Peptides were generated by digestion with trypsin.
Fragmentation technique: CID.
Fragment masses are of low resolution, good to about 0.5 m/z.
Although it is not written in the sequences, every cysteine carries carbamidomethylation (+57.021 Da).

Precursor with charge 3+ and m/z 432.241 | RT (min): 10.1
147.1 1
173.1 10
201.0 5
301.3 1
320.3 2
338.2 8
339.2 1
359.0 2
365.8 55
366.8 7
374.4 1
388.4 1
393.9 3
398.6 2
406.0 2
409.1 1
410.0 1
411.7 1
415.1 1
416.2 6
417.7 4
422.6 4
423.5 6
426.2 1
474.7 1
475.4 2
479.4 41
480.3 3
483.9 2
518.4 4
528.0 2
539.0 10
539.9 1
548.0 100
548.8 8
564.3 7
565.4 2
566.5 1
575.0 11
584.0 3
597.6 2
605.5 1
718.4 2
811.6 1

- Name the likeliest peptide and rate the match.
  TVHPESREVLK
Chance of being right: 0.99
Not ruled out: none

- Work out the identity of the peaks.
  173.1 -> a2; 201.0 -> b2; 338.2 -> b3; 365.8 -> y9+++ or y6++; 398.6 -> y10+++; 479.4 -> y8++; 518.4 -> b9++; 539.0 -> y9-H2O++; 548.0 -> y9++; 564.3 -> b5; 565.4 -> b5 13C; 575.0 -> b10++